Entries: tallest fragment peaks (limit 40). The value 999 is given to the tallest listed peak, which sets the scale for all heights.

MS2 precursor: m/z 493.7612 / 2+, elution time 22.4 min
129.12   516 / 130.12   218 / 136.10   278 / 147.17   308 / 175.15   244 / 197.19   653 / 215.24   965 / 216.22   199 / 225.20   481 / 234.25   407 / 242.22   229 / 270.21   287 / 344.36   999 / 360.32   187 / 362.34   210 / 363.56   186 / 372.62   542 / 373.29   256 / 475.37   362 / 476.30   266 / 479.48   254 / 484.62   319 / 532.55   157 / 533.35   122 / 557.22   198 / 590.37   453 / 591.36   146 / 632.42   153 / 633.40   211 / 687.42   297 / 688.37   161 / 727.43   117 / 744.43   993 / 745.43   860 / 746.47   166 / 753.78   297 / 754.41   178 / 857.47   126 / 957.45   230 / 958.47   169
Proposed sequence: ELGPDLQSK, probability 99%
Chemical formula: C42H71N11O16 | Calculated mass: 985.5080 Da | Share of listed intensity explained: 55% | Source protein: Microtubule cross-linking factor 1 (Mtcl1, Q3UHU5) | Location: 921-929 | Stretches of unproven order: none
Matched peaks: y1-H2O+ = 129.12 | y1+ = 147.17 | a2+ = 215.24 | b2-H2O+ = 225.20 | y2+ = 234.25 | y6++ = 344.36 | y3+ = 362.34 | y7++ = 372.62 | y4+ = 475.37 | parent-H2O++ = 484.62 | y5+ = 590.37 | y5+ M+1 = 591.36 | y6+ = 687.42 | y6+ M+1 = 688.37 | y7-NH3+ = 727.43 | y7+ = 744.43 | y8+ = 857.47

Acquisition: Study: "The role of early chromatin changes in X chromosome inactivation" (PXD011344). The analysed material came from Mus musculus. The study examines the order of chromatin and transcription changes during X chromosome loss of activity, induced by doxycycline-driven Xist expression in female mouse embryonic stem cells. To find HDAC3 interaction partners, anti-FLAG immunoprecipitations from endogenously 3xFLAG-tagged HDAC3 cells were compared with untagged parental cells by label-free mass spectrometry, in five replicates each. Digestion protease: trypsin. Instrument: Orbitrap Fusion; fragmentation: HCD. Fragment masses are of low resolution, good to about 0.5 m/z.